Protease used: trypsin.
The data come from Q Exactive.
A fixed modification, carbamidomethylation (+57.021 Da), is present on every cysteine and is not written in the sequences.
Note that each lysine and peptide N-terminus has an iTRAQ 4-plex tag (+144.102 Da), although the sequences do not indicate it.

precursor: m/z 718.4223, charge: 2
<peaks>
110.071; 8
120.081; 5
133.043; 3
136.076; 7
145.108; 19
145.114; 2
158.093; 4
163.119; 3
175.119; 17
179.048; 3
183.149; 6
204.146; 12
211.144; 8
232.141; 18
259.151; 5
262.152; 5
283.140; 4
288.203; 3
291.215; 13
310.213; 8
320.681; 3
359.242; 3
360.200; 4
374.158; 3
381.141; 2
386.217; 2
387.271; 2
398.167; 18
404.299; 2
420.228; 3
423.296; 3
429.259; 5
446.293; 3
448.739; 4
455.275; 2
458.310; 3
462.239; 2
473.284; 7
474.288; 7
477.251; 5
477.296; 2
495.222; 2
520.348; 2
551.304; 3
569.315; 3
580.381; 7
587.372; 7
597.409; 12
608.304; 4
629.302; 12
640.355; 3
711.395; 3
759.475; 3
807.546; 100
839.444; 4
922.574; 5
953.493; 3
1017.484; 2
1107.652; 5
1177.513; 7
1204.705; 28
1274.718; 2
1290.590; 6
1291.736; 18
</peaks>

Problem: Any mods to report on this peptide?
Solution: No, none.

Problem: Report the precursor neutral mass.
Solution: The value is 1434.830 Da, the product of (m/z − 1.00728) and 2.

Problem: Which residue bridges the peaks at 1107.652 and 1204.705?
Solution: The separation is 97.053, consistent with proline (P) at residue mass 97.053.

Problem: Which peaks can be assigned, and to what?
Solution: intact tag = 145.11, y1-17 = 158.09, y1 = 175.12, int. PI-28 = 183.15, a1 = 204.15, int. PI = 211.14, b1 = 232.14, int. PGQ = 283.14, y2 = 288.20, int. PIV = 310.21, b3 = 386.22, y3 = 387.27, int. PGQD = 398.17, int. IPIV = 423.30, int. PGQDP = 495.22, int. PIPIV = 520.35, y5-17 = 580.38, y5 = 597.41, int. PGQDPI = 608.30, b5 = 629.30, y7 = 807.55, b7 = 839.44, y8 = 922.57, y10 = 1107.65, y11 = 1204.71

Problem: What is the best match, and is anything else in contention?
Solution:
#1 SPGQDPIPIVLR [99%]